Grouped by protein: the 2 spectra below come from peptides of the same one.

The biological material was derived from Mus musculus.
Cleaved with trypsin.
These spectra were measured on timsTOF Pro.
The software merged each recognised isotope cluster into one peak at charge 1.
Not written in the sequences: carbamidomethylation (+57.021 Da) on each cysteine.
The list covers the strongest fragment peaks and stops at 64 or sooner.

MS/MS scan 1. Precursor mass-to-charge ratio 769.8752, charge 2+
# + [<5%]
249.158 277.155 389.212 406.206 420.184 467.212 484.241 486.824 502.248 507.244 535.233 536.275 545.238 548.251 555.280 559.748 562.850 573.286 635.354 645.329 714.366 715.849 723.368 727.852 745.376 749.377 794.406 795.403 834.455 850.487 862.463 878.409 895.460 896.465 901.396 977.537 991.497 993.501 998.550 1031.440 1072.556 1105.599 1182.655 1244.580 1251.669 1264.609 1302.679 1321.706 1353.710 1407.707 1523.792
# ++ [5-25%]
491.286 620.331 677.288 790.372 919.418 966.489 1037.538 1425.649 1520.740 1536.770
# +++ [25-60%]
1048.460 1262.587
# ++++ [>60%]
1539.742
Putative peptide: LYK[+86.0368]EELEQTYH
Probability correct: 0.90
Runners-up: n/a
Peaks accounted for:
y3: 420.18
y4: 548.25
y5: 677.29
y6: 790.37
y7: 919.42
y8: 1048.46
y9: 1262.59
y10: 1425.65
b2: 277.16
b3: 491.29
b4: 620.33
b5: 749.38
b6: 862.46
b7: 991.50
y7-18: 901.40
y8-17: 1031.44
y9-18: 1244.58
a2: 249.16
int YK[+86.0368]E: 507.24

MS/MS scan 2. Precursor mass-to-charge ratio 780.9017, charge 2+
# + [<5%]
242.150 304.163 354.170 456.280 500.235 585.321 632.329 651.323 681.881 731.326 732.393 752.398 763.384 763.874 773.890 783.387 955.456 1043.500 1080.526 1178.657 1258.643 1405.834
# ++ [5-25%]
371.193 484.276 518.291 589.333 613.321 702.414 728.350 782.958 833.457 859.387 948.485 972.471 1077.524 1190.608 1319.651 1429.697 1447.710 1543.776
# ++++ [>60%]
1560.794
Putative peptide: IQELEDMLAK[+86.0368]ER
Probability correct: 0.90
Runners-up: n/a
Peaks accounted for:
y2: 304.16
y3: 518.29
y4: 589.33
y5: 702.41
y6: 833.46
y7: 948.49
y8: 1077.52
y9: 1190.61
y10: 1319.65
y11: 1447.71
b2: 242.15
b3: 371.19
b4: 484.28
b5: 613.32
b6: 728.35
b7: 859.39
b8: 972.47
b9: 1043.50
y10-18^2: 651.32
y11-18: 1429.70
b3-17: 354.17
a4: 456.28
a5: 585.32
precursor: 1560.79
int QELE: 500.24

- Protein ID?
  Lamin-B1 (Lmnb1, P14733).

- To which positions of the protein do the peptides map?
  LYKEELEQTYH (260-270), IQELEDMLAKER (322-333).

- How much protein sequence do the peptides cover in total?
  Of the 588 residues in the protein, the peptides cover 23, or 4%.